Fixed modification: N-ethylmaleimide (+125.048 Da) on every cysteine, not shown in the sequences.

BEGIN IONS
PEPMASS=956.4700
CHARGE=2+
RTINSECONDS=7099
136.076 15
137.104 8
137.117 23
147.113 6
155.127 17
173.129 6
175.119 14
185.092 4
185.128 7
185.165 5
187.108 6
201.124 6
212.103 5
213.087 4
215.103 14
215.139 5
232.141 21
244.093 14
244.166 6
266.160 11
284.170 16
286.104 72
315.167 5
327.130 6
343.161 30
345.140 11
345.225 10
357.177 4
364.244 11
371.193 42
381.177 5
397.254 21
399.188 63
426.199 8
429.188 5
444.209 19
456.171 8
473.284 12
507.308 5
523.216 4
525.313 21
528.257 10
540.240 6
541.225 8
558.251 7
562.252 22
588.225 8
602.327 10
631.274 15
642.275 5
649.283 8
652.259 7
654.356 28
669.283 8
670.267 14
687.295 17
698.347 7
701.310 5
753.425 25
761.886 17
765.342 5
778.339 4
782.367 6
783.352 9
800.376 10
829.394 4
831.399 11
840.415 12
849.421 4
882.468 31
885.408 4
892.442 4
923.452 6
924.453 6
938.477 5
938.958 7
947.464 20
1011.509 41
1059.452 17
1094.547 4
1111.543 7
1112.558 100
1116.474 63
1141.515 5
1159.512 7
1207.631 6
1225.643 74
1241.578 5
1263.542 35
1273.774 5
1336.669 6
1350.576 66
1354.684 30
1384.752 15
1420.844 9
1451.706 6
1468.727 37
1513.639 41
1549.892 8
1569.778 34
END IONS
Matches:
1) VDQTNELTEEVEQLEK[+8.0142] 99%
Calculated monoisotopic mass: 1910.9200 Da | Precursor error: +2.8 ppm | Matched intensity: 52% | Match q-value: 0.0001 | Measured neutral mass: 1910.925 Da | Residues the ladder does not order: V1-D2
Fragment matches:
155.127 → y(1)
284.170 → y(2)
397.254 → y(3)
525.313 → y(4)
654.356 → y(5)
753.425 → y(6)
882.468 → y(7)
1011.509 → y(8)
1112.558 → y(9)
1225.643 → y(10)
1354.684 → y(11)
1468.727 → y(12)
1569.778 → y(13)
849.421 → y(14)²⁺
215.103 → b(2)
343.161 → b(3)
444.209 → b(4)
558.251 → b(5)
687.295 → b(6)
800.376 → b(7)
1159.512 → b(10)
137.117 → y(1)-H2O
266.160 → y(2)-H2O
1094.547 → y(9)-H2O
1207.631 → y(10)-H2O
1336.669 → y(11)-H2O
1451.706 → y(12)-NH3
840.415 → y(14)-H2O²⁺
426.199 → b(4)-H2O
540.240 → b(5)-H2O
541.225 → b(5)-NH3
669.283 → b(6)-H2O
670.267 → b(6)-NH3
782.367 → b(7)-H2O
783.352 → b(7)-NH3
187.108 → a(2)
315.167 → a(3)
947.464 → parent-H2O²⁺
215.139 → int LT
244.093 → int DQ
327.130 → int DQT-H2O
345.140 → int DQT
357.177 → int NEL
371.193 → int EQL

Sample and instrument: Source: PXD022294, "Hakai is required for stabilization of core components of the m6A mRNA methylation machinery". The sample was sourced from Drosophila melanogaster. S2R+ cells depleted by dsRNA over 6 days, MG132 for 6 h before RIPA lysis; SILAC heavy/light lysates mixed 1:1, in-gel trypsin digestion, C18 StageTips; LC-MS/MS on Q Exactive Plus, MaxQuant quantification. Recorded for this sample: strain: S2R+; material: cells; silac mix: Hakai knockdown (heavy) vs lacZ control knockdown (light), forward. Proteins were cut into peptides with trypsin. Instrument and fragmentation method: Q Exactive Plus, HCD.